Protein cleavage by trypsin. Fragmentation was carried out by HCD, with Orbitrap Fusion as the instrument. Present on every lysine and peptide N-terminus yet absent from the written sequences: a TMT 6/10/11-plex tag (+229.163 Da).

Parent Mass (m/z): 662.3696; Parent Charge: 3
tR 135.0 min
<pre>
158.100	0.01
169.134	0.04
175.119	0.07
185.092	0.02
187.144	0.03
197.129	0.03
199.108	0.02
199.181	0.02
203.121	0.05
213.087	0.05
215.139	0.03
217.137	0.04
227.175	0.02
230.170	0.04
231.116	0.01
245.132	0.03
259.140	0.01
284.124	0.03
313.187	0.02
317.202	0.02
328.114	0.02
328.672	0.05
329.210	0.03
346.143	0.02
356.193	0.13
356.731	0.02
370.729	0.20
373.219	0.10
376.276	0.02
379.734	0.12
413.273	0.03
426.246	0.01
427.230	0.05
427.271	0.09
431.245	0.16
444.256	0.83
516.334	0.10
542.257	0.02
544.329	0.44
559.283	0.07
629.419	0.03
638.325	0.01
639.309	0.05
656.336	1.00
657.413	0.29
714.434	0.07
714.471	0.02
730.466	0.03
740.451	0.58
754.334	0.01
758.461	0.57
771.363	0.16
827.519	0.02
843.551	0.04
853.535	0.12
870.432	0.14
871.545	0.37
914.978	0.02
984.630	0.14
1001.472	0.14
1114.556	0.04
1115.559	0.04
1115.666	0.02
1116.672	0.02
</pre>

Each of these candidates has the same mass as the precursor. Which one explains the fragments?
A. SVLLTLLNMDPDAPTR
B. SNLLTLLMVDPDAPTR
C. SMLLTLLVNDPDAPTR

Answer: B (SNLLTLLMVDPDAPTR). The b and y ions that match come to 8 for A, 18 for B and 8 for C.

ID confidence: 99%
Assigned peaks:
175.119: y1
185.092: internal-DP-28
187.144: internal-LT-28
197.129: internal-LT-18
199.108: internal-PT
199.181: internal-LL-28
203.121: internal-MV-28
213.087: internal-DP
215.139: internal-LT
217.137: internal-LM-28
227.175: internal-LL
230.170: cleaved tag
231.116: internal-MV
245.132: internal-LM
259.140: y2-17
284.124: internal-PDA
317.202: b1
328.114: internal-DPD
328.672: y6(2+)
346.143: internal-MVD
356.193: y3-17
373.219: y3
426.246: y4-18
427.230: y4-17
431.245: b2
444.256: y4
516.334: a3
542.257: y5-17
544.329: b3
559.283: y5
629.419: a4
638.325: y6-18
639.309: y6-17
656.336: y6
657.413: b4
730.466: a5
740.451: b5-18
754.334: y7-17
758.461: b5
771.363: y7
843.551: a6
853.535: b6-18
870.432: y8
871.545: b6
984.630: b7
1001.472: y9
1114.556: y10
1115.559: y10 13C
1115.666: b8
1116.672: b8 13C